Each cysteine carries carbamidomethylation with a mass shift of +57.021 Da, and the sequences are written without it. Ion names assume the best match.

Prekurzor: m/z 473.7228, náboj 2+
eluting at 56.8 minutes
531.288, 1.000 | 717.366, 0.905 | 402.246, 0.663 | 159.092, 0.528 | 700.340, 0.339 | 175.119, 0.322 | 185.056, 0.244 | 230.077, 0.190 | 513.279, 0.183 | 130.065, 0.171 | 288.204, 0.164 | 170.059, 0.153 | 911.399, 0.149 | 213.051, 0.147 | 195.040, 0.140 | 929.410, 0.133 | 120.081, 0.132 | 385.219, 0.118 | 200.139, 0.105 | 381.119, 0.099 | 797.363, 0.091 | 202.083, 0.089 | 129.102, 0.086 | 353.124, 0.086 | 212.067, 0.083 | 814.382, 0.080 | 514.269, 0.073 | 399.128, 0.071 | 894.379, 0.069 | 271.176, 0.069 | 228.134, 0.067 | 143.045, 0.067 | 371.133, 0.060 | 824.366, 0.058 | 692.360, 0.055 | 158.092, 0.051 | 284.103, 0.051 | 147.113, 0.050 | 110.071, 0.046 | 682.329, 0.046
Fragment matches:
y4	531.29
y5	717.37
y3	402.25
W immonium	159.09
y5-NH3	700.34
y1	175.12
b2	230.08
y4-H2O	513.28
y2	288.20
b2-NH3	213.05
y3-NH3	385.22
internal NL-CO	200.14
a2	202.08
b2-H2O	212.07
y6-NH3	814.38
b3-NH3	399.13
y2-NH3	271.18
internal NL	228.13
y1-NH3	158.09
Call: DNWENLR, confident
Modifications: none
Chemical formula: C40H59N13O14
Theoretical neutral mass: 945.4304 Da
Mass error: +0.6 ppm
Share of listed intensity explained: 72%
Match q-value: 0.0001
Source protein: glutathione transferase (g.19745, A0A1B6FP64)
Precursor neutral mass: 945.431 Da
Stretches of unproven order: D1-N2

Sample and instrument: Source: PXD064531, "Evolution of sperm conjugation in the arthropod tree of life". Protease used: trypsin. Instrument | Orbitrap Fusion Lumos.